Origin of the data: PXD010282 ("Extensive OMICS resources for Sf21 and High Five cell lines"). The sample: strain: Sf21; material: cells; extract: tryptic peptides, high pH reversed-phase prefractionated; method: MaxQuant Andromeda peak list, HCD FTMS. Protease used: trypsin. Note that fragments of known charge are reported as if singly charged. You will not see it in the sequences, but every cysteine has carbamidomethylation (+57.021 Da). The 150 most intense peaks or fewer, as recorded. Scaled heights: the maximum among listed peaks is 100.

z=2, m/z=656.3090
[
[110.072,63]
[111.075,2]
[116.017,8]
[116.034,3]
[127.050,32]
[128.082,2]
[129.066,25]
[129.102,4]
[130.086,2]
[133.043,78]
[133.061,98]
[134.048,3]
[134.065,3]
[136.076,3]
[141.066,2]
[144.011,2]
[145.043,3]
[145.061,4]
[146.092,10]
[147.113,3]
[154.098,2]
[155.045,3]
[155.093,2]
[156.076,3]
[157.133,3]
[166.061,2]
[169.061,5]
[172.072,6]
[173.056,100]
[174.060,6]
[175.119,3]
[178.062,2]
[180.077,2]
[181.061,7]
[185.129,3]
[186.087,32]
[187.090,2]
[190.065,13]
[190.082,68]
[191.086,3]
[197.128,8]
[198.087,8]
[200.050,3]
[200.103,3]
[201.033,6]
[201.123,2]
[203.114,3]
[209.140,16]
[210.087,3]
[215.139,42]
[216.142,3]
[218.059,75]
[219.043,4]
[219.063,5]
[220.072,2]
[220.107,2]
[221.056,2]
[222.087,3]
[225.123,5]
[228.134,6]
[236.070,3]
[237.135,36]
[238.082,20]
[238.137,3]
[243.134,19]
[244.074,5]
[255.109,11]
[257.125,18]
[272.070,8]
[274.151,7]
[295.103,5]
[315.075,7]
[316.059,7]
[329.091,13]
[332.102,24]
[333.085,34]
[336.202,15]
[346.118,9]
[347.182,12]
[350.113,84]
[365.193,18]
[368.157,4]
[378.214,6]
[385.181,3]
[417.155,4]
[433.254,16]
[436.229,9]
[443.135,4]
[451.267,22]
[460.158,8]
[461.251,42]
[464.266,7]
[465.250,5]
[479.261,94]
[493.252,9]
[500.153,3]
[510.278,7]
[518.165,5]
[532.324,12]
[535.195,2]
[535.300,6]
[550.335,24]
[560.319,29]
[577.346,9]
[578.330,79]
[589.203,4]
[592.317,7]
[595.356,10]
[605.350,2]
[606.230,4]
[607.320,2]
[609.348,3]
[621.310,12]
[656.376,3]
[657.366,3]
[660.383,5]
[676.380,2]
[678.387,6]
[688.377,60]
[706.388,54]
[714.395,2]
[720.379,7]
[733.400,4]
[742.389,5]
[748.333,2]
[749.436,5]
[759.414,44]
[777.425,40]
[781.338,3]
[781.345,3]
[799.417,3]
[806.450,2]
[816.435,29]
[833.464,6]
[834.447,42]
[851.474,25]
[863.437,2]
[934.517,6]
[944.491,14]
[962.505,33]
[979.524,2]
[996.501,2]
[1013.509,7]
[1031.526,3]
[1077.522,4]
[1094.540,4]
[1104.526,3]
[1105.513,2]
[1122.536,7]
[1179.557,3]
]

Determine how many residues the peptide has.
12 residues.

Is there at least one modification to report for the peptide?
No, there is none to report.

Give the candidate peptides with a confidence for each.
#1 EIVHVQAGQCGN: 0.99

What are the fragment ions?
  110.072 imm. H
  111.075 imm. H isotope
  116.034 y1-NH3
  129.066 int AG
  133.043 imm. C(cam)
  133.061 y1
  134.048 imm. C(cam) isotope
  134.065 y1 isotope
  172.072 y2-H2O
  173.056 y2-NH3
  174.060 y2-NH3 isotope
  186.087 int GQ
  187.090 int GQ isotope
  190.065 int CG-CO
  190.082 y2
  191.086 y2 isotope
  200.103 int QA
  209.140 int VH-CO
  215.139 a2
  216.142 a2 isotope
  218.059 int CG
  219.063 int CG isotope
  225.123 b2-H2O
  228.134 int VQ
  237.135 int VH
  238.137 int VH isotope
  243.134 b2
  257.125 int QAG
  332.102 y3-H2O
  333.085 y3-NH3
  336.202 int VHV
  346.118 int GQC
  350.113 y3
  365.193 int HVQ
  385.181 int QAGQ
  417.155 int AGQC
  436.229 int HVQA
  451.267 a4
  460.158 y4-H2O
  461.251 b4-H2O
  479.261 b4
  518.165 y5-NH3
  535.195 y5
  550.335 a5
  560.319 b5-H2O
  578.330 b5
  589.203 y6-NH3
  606.230 y6
  688.377 b6-H2O
  706.388 b6
  749.436 a7
  759.414 b7-H2O
  777.425 b7
  806.450 a8
  816.435 b8-H2O
  834.447 b8
  934.517 a9
  944.491 b9-H2O
  962.505 b9
  1094.540 a10
  1104.526 b10-H2O
  1105.513 b10-NH3
  1122.536 b10
  1179.557 b11

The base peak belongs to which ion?
The peak at m/z 173.056 is assigned to y2-NH3, which represents the last 2 residues (GN), charge 1+ after loss of ammonia.

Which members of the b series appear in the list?
b2, b4, b5, b6, b7, b8, b9, b10 and b11.

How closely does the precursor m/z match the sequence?
The calculated value is m/z 656.3091, and the resulting error is -0.2 ppm.